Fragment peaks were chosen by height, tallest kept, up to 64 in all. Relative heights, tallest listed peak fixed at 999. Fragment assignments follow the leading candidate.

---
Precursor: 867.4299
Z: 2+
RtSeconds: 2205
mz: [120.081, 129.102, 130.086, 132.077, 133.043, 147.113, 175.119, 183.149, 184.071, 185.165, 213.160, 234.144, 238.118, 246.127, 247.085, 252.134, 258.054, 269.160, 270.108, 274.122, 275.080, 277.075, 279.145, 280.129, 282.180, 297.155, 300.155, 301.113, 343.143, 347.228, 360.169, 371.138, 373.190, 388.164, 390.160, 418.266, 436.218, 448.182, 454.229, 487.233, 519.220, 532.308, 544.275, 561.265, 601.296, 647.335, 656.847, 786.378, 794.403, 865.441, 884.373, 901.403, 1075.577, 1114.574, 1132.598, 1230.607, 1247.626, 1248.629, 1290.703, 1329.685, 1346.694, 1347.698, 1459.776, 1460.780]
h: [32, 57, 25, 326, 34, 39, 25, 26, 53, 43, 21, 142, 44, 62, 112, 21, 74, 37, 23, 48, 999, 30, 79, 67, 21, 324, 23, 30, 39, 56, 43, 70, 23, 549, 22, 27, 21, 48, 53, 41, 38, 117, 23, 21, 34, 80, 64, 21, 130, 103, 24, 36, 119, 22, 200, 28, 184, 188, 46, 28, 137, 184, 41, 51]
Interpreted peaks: 147.113 y1 +K; 234.144 y2 +S; 347.228 y3 +I; 418.266 y4 +A; 532.308 y5 +N; 647.335 y6 +D; 794.403 y7 +F; 865.441 y8 +A; 1075.577 y10 +PL; 1132.598 y11 +G; 1247.626 y12 +D; 1346.694 y13 +V; 1459.776 y14 +I; 275.080 b2 +NC(cam); 388.164 b3 +I; 487.233 b4 +V; 129.102 y1-H2O; 130.086 y1-NH3; 1230.607 y12-NH3; 258.054 b2-NH3; 371.138 b3-NH3; 247.085 a2; 360.169 a3; 185.165 int. IV-CO; 213.160 int. IV; 246.127 int. C(cam)I-CO; 270.108 int. DGP; 274.122 int. C(cam)I; 282.180 int. PLA; 301.113 int. DNA; 373.190 int. C(cam)IV; 448.182 int. AFDN; 544.275 int. PLAFD; 120.081 Imm-F; 133.043 Imm-C(cam); 1248.629 y12 M+1; 1347.698 y13 M+1; 1460.780 y14 M+1
Best match: NC(cam)IVDGPLAFDNAISK
Confidence in the match: 99%
Could also be: -
Mods: carbamidomethylation on C2
Mass error: -0.1 ppm
Bonds covered: 13 of 15
From protein: Phosphate butyryltransferase (ptb2, B5YA15)
Location: 207-222
Measured neutral mass: 1732.845 Da
Order taken from the database: N1-C2, P7-L8

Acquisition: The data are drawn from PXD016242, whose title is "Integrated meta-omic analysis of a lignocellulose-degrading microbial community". Sample conditions: organism: SEM1b microbial consortium (Ruminiclostridium thermocellum, Coprothermobacter proteolyticus, Methanothermobacter thermautotrophicus and others); material: cells from culture; medium: spruce cellulose medium; time: 13 h. Enzyme: trypsin. Spectra were recorded on Q Exactive using HCD fragmentation.